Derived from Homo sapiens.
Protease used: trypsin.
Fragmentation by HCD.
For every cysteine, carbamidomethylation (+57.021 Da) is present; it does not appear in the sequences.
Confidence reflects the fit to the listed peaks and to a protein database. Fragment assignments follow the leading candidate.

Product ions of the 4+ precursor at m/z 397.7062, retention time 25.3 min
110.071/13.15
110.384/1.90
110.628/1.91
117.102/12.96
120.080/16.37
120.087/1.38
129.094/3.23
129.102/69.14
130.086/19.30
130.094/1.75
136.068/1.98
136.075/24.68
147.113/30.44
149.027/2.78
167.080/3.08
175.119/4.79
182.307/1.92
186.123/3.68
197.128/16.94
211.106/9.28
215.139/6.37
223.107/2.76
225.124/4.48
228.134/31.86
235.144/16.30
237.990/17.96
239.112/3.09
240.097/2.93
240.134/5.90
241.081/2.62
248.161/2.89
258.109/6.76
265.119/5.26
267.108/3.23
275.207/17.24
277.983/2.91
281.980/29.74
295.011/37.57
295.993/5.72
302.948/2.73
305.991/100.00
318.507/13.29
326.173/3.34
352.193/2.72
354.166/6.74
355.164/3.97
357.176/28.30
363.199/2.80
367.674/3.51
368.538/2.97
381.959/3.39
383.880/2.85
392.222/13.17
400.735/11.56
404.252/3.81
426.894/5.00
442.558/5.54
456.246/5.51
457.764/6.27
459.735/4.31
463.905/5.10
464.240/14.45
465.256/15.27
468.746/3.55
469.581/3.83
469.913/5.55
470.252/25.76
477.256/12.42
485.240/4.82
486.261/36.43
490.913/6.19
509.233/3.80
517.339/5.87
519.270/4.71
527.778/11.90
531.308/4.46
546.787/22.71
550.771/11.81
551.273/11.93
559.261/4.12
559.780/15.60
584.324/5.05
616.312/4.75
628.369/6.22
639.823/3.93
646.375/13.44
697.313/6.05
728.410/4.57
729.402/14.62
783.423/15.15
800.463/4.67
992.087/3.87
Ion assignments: 129.102 [y1-H2O], 486.261 [y8++], 228.134 [b2], 147.113 [y1], 357.176 [b3], 130.086 [y1-NH3], 275.207 [y2], 559.780 [y9++], 783.423 [y6], 646.375 [y5], 392.222 [y6++], 110.071 [imm(H)], 477.256 [y8-H2O++], 551.273 [y9-NH3++], 527.778 [y9-CH4SO++], 550.771 [y9-H2O++], 211.106 [b2-NH3], 628.369 [y5-H2O], 517.339 [y4], 584.324 [y10-CH4SO++], 616.312 [y10++], 404.252 [y3], 509.233 [HELE internal]
Leading candidate: VQELM(+15.99)STHELEKK
Confidence: 99%
Modifications: oxidation on M5; Monoisotopic mass: 1586.7974 Da; Precursor error: -1.1 ppm; Bond coverage: 10 of 12; Source protein: Microtubule-associated tumor suppressor candidate 2 (MTUS2, Q5JR59); Location: 1167-1179; Neutral mass: 1586.796 Da; Residues whose order the peaks leave open: V1-Q2, S6-T7